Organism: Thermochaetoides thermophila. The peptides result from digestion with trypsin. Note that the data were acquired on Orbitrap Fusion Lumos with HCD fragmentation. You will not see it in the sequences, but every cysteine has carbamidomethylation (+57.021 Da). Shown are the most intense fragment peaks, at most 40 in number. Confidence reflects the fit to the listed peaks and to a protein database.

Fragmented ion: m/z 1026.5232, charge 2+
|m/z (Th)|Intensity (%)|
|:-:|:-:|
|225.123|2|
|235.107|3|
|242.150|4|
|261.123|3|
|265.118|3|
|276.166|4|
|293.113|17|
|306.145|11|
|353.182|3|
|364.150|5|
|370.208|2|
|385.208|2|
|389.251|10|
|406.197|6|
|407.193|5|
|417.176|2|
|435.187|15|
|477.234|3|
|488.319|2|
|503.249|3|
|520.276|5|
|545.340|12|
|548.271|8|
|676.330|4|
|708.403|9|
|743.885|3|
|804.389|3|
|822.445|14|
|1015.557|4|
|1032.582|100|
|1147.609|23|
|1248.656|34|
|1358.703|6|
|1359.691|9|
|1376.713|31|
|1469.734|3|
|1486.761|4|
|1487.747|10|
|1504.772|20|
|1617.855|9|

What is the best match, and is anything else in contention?
AAYELQQTDPINYGVLTR
Est. probability: 0.99

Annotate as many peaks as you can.
internal AY (235.107), internal LQ (242.150), internal YE-28 (265.118), y2 (276.166), internal YE (293.113), b3 (306.145), internal AYE (364.150), internal LQQ (370.208), y3 (389.251), internal YEL (406.197), a4 (407.193), b4-18 (417.176), b4 (435.187), internal AYEL (477.234), y4 (488.319), a5 (520.276), y5 (545.340), b5 (548.271), b6 (676.330), y6 (708.403), y13-18^2 (743.885), b7 (804.389), y7 (822.445), y9-17 (1015.557), y9 (1032.582), y10 (1147.609), y11 (1248.656), y12-18 (1358.703), y12-17 (1359.691), y12 (1376.713), y13-18 (1486.761), y13-17 (1487.747), y13 (1504.772), y14 (1617.855)